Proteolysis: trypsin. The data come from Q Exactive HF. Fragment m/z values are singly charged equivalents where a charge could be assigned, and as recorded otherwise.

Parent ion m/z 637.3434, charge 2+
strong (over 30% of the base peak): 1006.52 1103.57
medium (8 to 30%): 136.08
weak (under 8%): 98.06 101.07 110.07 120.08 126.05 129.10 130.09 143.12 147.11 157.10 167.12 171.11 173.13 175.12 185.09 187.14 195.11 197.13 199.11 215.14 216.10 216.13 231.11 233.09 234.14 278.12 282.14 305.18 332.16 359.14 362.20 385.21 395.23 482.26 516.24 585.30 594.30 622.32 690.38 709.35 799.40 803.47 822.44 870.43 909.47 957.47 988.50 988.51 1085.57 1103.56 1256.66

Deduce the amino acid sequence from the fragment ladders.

Given a precursor m/z of 637.3434 and a charge of 2+, the neutral mass equals 1272.672 Da.

y series from the C-terminal end, starting value H2O + H+ (19.018):
y1 147.11: +128.09 = K
y2 234.14: +87.03 = S
y3 305.18: +71.04 = A
y4 362.20: +57.02 = G
y6 622.32: +260.12 = a gap that fits L/I + M(+15.99), or P + Y (order open)
y7 709.35: +87.03 = S
y8 822.44: +113.09 = L/I
y9 909.47: +87.03 = S
y10 1006.52: +97.05 = P
y11 1103.57: +97.05 = P
From the final y ion to the whole peptide (MH+): 170.11 = a gap that fits A + V, or G + L/I (order open)

Sequence with mass gaps: <170.11>PPSLS<260.12>GASK. L = Leu or Ile.

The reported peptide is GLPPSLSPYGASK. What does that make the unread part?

Gap 170.11 -> GL (170.106)
Gap 260.12 -> PY (260.116)
Whole peptide: calculated 1272.671 Da, measured 1272.672.

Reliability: high
Ion assignments:
mz,ion
147.11,y(1) +K
234.14,y(2) +S
305.18,y(3) +A
362.20,y(4) +G
622.32,y(6) +PY
709.35,y(7) +S
822.44,y(8) +L
909.47,y(9) +S
1006.52,y(10) +P
1103.57,y(11) +P
171.11,b(2) +GL
129.10,y(1)-H2O
130.09,y(1)-NH3
216.13,y(2)-H2O
988.51,y(10)-H2O
1085.57,y(11)-H2O
143.12,a(2)
157.10,int. PS-CO
167.12,int. PP-CO
185.09,int. PS
195.11,int. PP
216.10,int. GAS
282.14,int. PPS
385.21,int. PSLS
395.23,int. LPPS
482.26,int. PPSLS
136.08,imm Y